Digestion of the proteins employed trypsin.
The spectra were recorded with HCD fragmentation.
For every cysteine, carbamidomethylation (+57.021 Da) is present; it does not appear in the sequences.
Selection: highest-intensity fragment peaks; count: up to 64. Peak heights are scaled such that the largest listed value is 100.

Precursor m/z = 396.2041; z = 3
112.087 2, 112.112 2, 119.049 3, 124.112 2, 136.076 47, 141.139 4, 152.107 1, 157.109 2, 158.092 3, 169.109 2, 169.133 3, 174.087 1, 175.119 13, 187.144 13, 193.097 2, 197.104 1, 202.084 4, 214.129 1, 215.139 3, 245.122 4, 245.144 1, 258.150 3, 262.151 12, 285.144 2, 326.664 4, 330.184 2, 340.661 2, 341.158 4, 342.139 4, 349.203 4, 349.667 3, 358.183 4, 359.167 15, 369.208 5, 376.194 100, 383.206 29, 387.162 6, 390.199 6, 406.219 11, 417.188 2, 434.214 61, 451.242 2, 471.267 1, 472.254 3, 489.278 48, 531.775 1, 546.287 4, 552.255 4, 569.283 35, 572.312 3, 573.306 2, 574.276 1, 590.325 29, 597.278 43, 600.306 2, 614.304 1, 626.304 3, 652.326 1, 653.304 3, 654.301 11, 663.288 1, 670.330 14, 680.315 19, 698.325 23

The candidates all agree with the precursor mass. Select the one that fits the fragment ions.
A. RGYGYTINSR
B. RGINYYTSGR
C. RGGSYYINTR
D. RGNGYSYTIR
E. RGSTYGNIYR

Pick A, RGYGYTINSR. Ion matches (b and y): 11 for A, 2 for B, 3 for C, 2 for D and 2 for E.

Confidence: 0.99
Ions assigned:
175.119: y1
262.151: y2
376.194: y3
489.278: y4
245.144: y4^2+
590.325: y5
214.129: b2
434.214: b4
597.278: b5
698.325: b6
349.667: b6^2+
157.109: y1-H2O
158.092: y1-NH3
245.122: y2-NH3
358.183: y3-H2O
359.167: y3-NH3
471.267: y4-H2O
472.254: y4-NH3
572.312: y5-H2O
197.104: b2-NH3
417.188: b4-NH3
680.315: b6-H2O
340.661: b6-H2O^2+
406.219: a4
569.283: a5
670.330: a6
390.199: prec-H2O^3+
174.087: internal NS-CO
187.144: internal TI-CO
202.084: internal NS
215.139: internal TI
112.087: immonium R-NH3
136.076: immonium Y